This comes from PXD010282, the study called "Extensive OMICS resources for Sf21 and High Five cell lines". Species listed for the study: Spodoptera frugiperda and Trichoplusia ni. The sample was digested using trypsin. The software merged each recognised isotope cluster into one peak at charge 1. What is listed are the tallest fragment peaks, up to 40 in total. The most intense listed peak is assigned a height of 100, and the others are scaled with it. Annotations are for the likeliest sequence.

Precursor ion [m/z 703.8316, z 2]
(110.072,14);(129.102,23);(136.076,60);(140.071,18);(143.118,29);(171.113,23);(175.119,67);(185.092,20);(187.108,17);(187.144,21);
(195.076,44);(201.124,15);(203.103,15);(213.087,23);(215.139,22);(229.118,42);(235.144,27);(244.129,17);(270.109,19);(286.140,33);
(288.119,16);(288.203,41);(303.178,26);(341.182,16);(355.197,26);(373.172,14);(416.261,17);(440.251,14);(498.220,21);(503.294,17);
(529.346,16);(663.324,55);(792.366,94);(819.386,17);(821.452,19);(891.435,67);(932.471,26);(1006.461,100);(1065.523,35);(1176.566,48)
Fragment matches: 175.119 -> y1 | 288.203 -> y2 | 932.471 -> y8 | 819.386 -> y7
Peptide: QC[Carbamidomethyl]SVLEADTDLR (prob. 90%)
Modifications: carbamidomethylation on C2
Chemical formula: C56H95N17O23S
Theoretical neutral mass: 1405.6507 Da
Neutral mass: 1405.649 Da